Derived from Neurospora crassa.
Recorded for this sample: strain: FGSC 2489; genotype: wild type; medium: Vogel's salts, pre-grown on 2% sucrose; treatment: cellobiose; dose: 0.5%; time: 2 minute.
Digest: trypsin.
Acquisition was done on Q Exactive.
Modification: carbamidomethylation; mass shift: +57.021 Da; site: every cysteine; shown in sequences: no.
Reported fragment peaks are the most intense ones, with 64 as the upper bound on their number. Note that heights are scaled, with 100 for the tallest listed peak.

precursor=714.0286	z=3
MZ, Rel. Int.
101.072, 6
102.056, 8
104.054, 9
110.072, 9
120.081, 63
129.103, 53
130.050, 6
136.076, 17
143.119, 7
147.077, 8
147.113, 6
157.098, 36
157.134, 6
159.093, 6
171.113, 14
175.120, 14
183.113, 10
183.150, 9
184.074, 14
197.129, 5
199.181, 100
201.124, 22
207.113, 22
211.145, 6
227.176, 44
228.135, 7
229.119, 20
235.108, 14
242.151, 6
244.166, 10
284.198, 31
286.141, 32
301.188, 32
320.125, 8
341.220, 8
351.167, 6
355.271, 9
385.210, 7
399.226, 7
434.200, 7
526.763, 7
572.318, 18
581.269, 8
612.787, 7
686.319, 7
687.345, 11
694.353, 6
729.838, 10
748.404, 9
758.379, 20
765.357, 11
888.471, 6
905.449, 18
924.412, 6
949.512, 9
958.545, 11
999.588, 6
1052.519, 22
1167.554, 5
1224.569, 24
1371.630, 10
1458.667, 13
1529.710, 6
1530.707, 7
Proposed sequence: LLGVEVASFGDFFADRDGPK, 0.99
Molecular formula: C98H146N24O30
Calculated monoisotopic mass: 2139.0637 Da
Matched intensity: 76%
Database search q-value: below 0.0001
Species: Neurospora crassa
Residues the ladder does not order: V4-V6, R16-D17
Fragment matches:
147.113	y1
244.166	y2
301.188	y3
572.318	y5
687.345	y6
758.379	y7
905.449	y8
1052.519	y9
526.763	y9^2
1167.554	y10
1224.569	y11
612.787	y11^2
1371.630	y12
686.319	y12^2
1458.667	y13
729.838	y13^2
1529.710	y14
765.357	y14^2
227.176	b2
284.198	b3
129.103	y1-H2O
199.181	a2
143.119	internal LG-CO
157.098	internal GV
171.113	internal LG
201.124	internal VE-CO
207.113	internal SF-CO
229.119	internal VE
235.108	internal SF
286.141	internal GVE
320.125	internal FGD
385.210	internal GVEV
399.226	internal LGVE
102.056	Imm-E
120.081	Imm-F
1530.707	y14+i